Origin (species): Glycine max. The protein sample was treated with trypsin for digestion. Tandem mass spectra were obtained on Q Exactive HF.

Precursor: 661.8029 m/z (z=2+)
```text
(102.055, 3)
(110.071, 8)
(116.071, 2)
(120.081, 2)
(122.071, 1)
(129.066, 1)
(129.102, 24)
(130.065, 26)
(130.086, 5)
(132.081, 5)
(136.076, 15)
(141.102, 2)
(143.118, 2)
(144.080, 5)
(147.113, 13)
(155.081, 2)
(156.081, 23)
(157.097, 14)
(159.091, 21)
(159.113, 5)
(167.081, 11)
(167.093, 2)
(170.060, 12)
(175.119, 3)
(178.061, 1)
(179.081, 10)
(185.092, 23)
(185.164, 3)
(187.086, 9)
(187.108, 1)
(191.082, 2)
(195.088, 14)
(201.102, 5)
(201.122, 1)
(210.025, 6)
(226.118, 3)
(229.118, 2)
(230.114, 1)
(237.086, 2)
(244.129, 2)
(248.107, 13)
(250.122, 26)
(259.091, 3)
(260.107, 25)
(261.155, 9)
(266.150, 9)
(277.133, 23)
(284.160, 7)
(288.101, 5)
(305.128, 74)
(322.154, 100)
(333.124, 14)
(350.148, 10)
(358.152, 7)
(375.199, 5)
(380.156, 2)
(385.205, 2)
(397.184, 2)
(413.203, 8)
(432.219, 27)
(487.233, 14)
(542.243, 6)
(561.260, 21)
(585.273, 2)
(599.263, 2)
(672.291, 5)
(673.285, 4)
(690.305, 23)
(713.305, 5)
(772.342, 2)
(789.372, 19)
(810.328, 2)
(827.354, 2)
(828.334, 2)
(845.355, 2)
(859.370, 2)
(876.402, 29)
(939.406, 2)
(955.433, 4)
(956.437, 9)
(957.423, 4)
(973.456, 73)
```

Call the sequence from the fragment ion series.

Precursor: m/z 661.8029; charge: 2+; neutral mass: 1321.591 Da.

y series (read from the C-terminus; start 19.018, water plus a proton):
y1 147.113: +128.095 = K
y2 261.155: +114.042 = N
y3 375.199: +114.044 = N
y4 432.219: +57.020 = G
y5 561.260: +129.041 = E
y6 690.305: +129.045 = E
y7 789.372: +99.067 = V
y8 876.402: +87.030 = S
y9 973.456: +97.054 = P
Between the last y ion and the whole peptide (MH+): 349.14 = a mass that would fit W + Y

So far the sequence reads {349.14}PSVEEGNNK, with masses in place of the unread parts.

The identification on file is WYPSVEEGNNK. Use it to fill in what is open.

Gap 349.14 -> WY (349.143)
The peptide's calculated mass is 1321.594 Da.

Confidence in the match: secure
Identified fragments: [(147.113, "y1"), (261.155, "y2"), (375.199, "y3"), (432.219, "y4"), (561.260, "y5"), (690.305, "y6"), (789.372, "y7"), (876.402, "y8"), (973.456, "y9"), (487.233, "y9++"), (350.148, "b2"), (129.102, "y1-H2O"), (130.086, "y1-NH3"), (244.129, "y2-NH3"), (672.291, "y6-H2O"), (673.285, "y6-NH3"), (772.342, "y7-NH3"), (859.370, "y8-NH3"), (956.437, "y9-NH3"), (322.154, "a2"), (157.097, "int PS-CO"), (159.113, "int SV-CO"), (167.081, "int PS-H2O"), (185.092, "int PS"), (187.108, "int SV"), (201.122, "int VE-CO"), (229.118, "int VE"), (259.091, "int EE"), (266.150, "int PSV-H2O"), (284.160, "int PSV"), (413.203, "int PSVE"), (542.243, "int PSVEE"), (599.263, "int PSVEEG"), (102.055, "immonium E"), (136.076, "immonium Y"), (159.091, "immonium W")]